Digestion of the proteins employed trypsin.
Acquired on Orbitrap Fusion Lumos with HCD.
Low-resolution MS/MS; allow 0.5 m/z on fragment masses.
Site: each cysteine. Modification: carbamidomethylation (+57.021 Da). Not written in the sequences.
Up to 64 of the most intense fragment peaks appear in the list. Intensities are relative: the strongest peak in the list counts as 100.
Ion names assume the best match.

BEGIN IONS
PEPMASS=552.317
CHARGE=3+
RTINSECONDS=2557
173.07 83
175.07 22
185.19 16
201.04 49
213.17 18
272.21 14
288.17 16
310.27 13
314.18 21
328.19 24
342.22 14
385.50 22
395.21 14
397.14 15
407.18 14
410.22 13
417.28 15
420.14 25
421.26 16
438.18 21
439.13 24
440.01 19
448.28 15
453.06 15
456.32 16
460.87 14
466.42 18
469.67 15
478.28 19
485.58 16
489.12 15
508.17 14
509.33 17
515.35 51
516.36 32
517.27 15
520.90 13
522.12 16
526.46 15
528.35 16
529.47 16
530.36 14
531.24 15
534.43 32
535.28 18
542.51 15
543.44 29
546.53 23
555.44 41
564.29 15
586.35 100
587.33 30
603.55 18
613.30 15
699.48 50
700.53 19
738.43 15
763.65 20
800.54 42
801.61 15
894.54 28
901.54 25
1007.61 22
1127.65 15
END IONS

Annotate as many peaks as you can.
173.07: a2, 175.07: y1, 201.04: b2, 288.17: y2, 314.18: b3, 395.21: b4-H2O, 515.35: y4, 526.46: b10-H2O^2, 528.35: b5, 546.53: precursor-H2O^3, 555.44: y10-H2O^2, 564.29: y10^2, 586.35: y5, 587.33: y5+i, 699.48: y6, 700.53: y6+i, 800.54: y7, 801.61: y7+i, 901.54: y8, 1127.65: y10

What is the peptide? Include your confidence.
TVIVDPETTLANLIR
Est. probability: 0.99

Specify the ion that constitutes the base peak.
mz=586.35; ion=y5; description=the last 5 residues (ANLIR), charge 1+

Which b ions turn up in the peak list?
b2, b3 and b5.

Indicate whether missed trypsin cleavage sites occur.
None.